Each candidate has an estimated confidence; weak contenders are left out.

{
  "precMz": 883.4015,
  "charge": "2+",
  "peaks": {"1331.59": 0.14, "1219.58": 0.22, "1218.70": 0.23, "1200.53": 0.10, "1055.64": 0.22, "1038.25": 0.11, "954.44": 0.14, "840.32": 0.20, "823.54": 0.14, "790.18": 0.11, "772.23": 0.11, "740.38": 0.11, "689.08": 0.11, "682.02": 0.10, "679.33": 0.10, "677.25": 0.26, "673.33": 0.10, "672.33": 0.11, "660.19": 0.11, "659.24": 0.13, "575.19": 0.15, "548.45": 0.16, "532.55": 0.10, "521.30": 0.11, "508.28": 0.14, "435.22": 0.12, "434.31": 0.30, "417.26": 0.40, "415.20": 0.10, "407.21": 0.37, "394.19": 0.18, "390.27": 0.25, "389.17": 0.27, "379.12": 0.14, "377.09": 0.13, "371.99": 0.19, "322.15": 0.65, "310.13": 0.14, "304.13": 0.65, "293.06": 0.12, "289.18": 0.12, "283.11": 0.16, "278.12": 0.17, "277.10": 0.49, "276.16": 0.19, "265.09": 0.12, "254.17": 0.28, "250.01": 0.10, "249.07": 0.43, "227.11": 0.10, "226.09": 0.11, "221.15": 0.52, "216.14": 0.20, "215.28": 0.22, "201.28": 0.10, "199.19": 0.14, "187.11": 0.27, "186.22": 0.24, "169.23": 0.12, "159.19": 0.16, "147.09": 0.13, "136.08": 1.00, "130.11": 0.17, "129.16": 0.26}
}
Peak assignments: 249.07 y2, 377.09 y3, 434.31 y4, 677.25 y6, 840.32 y7, 954.44 y8, 1055.64 y9, 1331.59 y11, 221.15 b2, 322.15 b3, 659.24 y6-H2O, 304.13 b3-H2O, 417.26 b4-H2O, 407.21 a4, 548.45 b5 or y5, 1200.53 b10-H2O or y10-H2O, 1218.70 b10 or y10
Call: YGTLIYTNYENGKDD
Probability correct: 0.99
PTMs: none
Chemical formula: C78H112N18O29
Mass error: +2.4 ppm
Bond coverage: 10 of 14
Protein match: Glutathione S-transferase P (Gstp1, P04906)
Residues the ladder does not order: Y1-G2, I5-Y6, E10-N11

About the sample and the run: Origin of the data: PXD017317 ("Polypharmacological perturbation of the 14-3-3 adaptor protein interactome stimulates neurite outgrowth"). The biological material was derived from Rattus norvegicus. Sample details: material: cortical neuron lysate; time: 7 days in vitro; extract: GST-14-3-3 epsilon pull-down. Protease used: trypsin. Source instrument: Orbitrap Fusion. MS2 resolution: low (0.5 m/z tolerance).